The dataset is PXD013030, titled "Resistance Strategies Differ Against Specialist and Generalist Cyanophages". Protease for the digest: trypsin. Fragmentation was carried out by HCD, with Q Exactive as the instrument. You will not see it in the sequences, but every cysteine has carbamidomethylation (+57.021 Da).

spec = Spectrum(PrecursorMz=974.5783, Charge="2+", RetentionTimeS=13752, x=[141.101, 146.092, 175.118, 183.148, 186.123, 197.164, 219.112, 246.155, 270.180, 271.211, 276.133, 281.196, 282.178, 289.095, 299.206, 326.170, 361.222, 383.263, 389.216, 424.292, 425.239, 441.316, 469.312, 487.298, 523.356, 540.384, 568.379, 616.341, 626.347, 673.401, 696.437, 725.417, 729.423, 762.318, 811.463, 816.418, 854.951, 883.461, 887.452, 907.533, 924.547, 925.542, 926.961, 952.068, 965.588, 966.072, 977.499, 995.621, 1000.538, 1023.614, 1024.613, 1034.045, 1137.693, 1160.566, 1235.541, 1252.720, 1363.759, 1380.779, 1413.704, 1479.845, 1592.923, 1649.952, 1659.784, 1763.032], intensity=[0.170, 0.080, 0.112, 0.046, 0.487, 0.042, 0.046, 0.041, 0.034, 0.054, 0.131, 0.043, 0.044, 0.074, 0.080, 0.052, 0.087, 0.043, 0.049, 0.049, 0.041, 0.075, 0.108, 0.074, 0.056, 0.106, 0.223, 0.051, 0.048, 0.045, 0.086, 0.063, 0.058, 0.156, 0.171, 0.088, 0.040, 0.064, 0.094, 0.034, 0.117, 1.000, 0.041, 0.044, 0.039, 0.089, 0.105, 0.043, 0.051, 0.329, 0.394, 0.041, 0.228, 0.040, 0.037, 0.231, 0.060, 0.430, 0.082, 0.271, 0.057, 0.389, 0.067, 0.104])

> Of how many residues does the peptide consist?
Length: 17 residues.

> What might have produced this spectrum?
  KINLVQDLVPILEQVAR, secure

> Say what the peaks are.
y1 +R = 175.118, y2 +A = 246.155, y8 = 925.542, y9 +V = 1024.613, y10 +L = 1137.693, y11 +D = 1252.720, y12 +Q = 1380.779, y13 +V = 1479.845, y14 +L = 1592.923, b4 = 469.312, b5 +V = 568.379, b6 +Q = 696.437, b7 +D = 811.463, b8 +L = 924.547, b9 +V = 1023.614, y12-NH3 = 1363.759, a4 = 441.316, a5 = 540.384, a9 = 995.621, prec-NH3++ = 966.072, internal DLVP = 425.239

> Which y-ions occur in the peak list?
y1, y2, y8, y9, y10, y11, y12, y13 and y14.

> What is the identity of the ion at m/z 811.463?
Peak m/z 811.463 -> b7: the first 7 residues (KINLVQD), charge 1+.

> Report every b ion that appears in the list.
b4, b5, b6, b7, b8 and b9.

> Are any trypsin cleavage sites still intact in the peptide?
1 altogether: after K1.